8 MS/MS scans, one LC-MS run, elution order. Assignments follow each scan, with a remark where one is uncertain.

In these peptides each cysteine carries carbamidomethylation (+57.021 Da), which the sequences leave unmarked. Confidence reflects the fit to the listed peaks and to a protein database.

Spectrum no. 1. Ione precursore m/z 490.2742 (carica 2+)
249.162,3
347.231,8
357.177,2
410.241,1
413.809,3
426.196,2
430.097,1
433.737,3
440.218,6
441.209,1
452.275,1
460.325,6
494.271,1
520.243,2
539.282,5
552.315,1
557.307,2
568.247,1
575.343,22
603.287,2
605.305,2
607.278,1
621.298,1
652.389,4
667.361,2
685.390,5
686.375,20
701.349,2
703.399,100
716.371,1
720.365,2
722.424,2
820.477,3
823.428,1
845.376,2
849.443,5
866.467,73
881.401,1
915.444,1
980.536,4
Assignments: 347.231 = y(3); 575.343 = y(5); 703.399 = y(6); 866.467 = y(7); 433.737 = y(7) 2+; 520.243 = b(4); 685.390 = y(6)-H2O; 686.375 = y(6)-NH3; 849.443 = y(7)-NH3; 716.371 = b(6)-H2O; 249.162 = a(2); 357.177 = internal QDI
Peptide matches:
  LYQDITVK [0.90]
PTMs: none
Monoisotopic mass: 978.5386 Da
Order not fixed by the main ion series: T6-K8

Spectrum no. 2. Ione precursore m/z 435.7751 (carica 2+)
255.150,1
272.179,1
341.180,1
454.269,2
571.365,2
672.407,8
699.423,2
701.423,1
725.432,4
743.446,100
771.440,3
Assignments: no assignments
Peptide matches: unknown

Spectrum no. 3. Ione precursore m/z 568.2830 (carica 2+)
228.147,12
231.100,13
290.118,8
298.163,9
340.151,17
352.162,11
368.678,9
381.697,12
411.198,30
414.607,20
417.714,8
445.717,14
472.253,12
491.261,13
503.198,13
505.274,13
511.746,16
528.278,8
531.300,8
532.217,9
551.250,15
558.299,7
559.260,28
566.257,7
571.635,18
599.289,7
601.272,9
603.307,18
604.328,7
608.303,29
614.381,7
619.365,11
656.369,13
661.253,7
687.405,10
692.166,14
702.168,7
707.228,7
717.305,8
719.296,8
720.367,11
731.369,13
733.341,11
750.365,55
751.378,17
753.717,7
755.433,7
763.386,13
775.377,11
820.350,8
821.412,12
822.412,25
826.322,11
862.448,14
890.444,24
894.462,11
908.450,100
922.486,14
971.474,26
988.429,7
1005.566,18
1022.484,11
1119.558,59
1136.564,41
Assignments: 603.307 = y(4); 750.365 = y(5); 821.412 = y(6); 908.450 = y(7); 1022.484 = y(8); 511.746 = y(8) 2+; 775.377 = b(7); 733.341 = y(5)-NH3; 890.444 = y(7)-H2O; 445.717 = y(7)-H2O 2+
Peptide matches:
  LNSAFNQWR [0.90]
PTMs: none
Monoisotopic mass: 1134.5570 Da
Order not fixed by the main ion series: N6-Q7, W8-R9

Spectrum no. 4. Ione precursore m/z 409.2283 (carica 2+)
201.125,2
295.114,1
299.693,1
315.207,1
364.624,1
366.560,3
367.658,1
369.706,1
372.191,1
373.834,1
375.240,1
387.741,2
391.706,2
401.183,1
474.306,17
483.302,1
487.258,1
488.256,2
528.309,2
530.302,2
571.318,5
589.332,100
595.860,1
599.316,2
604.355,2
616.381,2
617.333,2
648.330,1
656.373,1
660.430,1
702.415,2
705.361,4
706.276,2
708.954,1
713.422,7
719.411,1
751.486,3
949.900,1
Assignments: 375.240 = y(3); 474.306 = y(4); 589.332 = y(5); 702.415 = y(6); 571.318 = y(5)-H2O; 201.125 = a(2)
Peptide matches:
  DIDVSLR [0.75]

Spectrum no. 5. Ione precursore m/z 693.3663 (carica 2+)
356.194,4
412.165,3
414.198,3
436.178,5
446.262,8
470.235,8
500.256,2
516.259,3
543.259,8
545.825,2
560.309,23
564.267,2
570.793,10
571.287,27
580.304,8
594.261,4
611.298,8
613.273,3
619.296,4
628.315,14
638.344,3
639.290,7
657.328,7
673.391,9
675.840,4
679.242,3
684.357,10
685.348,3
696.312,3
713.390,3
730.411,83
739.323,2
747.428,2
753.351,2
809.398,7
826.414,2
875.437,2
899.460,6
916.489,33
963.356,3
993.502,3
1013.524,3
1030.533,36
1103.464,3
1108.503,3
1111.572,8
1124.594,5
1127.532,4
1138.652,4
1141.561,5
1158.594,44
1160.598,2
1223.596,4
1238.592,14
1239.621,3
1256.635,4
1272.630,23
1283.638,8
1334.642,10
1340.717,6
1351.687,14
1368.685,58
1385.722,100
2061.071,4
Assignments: no assignments
Peptide matches: unknown

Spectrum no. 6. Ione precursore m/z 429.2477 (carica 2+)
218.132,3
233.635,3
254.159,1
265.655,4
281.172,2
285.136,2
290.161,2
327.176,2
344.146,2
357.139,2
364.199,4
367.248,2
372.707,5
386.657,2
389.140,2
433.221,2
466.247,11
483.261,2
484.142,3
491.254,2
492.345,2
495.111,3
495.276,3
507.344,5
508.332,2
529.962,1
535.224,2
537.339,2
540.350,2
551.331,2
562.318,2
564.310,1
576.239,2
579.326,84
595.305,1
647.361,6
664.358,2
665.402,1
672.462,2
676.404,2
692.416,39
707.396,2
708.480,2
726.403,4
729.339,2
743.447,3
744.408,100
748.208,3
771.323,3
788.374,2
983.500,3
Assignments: no assignments
Peptide matches: no reliable match

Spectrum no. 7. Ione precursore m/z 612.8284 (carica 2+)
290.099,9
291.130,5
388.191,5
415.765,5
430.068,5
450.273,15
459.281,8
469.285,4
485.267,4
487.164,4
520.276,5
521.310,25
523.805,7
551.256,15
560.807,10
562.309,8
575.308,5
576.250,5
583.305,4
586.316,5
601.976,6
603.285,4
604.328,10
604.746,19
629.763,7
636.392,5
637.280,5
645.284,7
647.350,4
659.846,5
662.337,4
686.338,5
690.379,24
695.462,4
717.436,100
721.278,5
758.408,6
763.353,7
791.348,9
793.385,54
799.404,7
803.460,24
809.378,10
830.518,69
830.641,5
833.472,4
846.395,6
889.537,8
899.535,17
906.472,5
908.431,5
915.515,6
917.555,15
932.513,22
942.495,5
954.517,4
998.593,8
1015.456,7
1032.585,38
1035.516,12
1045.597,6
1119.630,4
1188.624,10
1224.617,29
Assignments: no assignments
Peptide matches: none found

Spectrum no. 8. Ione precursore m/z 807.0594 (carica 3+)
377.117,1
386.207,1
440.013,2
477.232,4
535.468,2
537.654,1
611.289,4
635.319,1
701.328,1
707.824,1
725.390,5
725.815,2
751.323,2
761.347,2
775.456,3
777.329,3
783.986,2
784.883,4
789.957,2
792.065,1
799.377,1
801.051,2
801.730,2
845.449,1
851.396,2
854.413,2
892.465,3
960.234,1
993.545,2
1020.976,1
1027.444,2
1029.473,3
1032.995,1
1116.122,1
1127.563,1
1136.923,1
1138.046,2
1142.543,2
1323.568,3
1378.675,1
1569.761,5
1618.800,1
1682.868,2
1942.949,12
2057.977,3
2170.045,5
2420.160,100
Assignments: 784.883 = y(14) 2+; 1942.949 = y(17); 2057.977 = y(18); 1029.473 = y(18) 2+; 477.232 = b(4); 851.396 = b(7); 707.824 = b(12) 2+; 1020.976 = y(18)-NH3 2+; 801.051 = prec-H2O 3+
Peptide matches:
  FTIDCTIPVDDHVLDPASFEK [0.45]

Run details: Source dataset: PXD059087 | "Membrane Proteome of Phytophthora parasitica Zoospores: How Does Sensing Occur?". Species: Phytophthora nicotianae. Conditions of this sample: material: zoospore flagella membrane fraction; time: zoospore stage; medium: V8 liquid medium, then 2% water agar for 7 days, zoospores released in water; extract: membrane-enriched (Mem-PER), SDS-PAGE gel band in-gel tryptic digest. Enzyme: trypsin. The data come from timsTOF Pro.